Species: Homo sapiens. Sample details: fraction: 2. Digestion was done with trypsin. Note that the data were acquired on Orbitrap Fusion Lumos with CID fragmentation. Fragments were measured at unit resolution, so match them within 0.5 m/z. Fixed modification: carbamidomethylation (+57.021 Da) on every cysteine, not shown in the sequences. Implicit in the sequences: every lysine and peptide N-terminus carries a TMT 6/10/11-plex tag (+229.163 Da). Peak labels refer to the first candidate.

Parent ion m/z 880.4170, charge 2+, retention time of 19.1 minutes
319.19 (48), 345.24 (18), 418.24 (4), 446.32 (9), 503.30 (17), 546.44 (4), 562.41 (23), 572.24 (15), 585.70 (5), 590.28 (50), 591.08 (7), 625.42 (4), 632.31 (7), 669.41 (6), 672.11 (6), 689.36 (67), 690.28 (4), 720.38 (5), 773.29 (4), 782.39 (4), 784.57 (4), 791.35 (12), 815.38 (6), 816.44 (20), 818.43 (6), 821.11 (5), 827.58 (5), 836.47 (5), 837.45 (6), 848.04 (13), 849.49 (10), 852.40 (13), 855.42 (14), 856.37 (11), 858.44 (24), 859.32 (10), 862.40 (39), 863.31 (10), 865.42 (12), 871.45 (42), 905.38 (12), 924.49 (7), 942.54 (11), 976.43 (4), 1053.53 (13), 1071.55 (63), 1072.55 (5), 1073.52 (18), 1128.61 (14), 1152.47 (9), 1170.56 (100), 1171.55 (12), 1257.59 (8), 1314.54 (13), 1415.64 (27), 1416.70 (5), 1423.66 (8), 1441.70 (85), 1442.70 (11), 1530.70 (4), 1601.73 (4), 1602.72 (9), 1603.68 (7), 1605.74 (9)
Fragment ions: 319.19 (y3), 345.24 (b1), 418.24 (a2), 446.32 (b2), 503.30 (b3), 562.41 (a4), 572.24 (b4-H2O), 585.70 (y12^2), 590.28 (b4), 632.31 (y6), 669.41 (b5-H2O), 689.36 (y7), 690.28 (y7 13C), 784.57 (b6), 818.43 (y8), 827.58 (a7), 837.45 (b7-H2O), 855.42 (b7), 871.45 (prec-H2O^2), 905.38 (y9), 924.49 (b8-H2O), 942.54 (b8), 976.43 (y10), 1053.53 (b9-H2O), 1071.55 (b9), 1072.55 (b9 13C), 1073.52 (y11), 1128.61 (b10), 1152.47 (y12-H2O), 1170.56 (y12), 1171.55 (y12 13C), 1257.59 (y13), 1314.54 (y14), 1415.64 (y15), 1416.70 (y15 13C), 1423.66 (b13-H2O), 1441.70 (b13), 1442.70 (b13 13C)
Top candidate: DTGSPPASEGPTDGSR
Assignment confidence: 99%
Runners-up: none in contention
Calculated monoisotopic mass: 1758.8223 Da
Matched intensity: 75%
Bond coverage: 11 of 15
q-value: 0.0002
From protein: KICSTOR complex protein ITFG2 (ITFG2, Q969R8)
Observed mass: 1758.819 Da
Residues the ladder does not order: P11-D13, G14-R16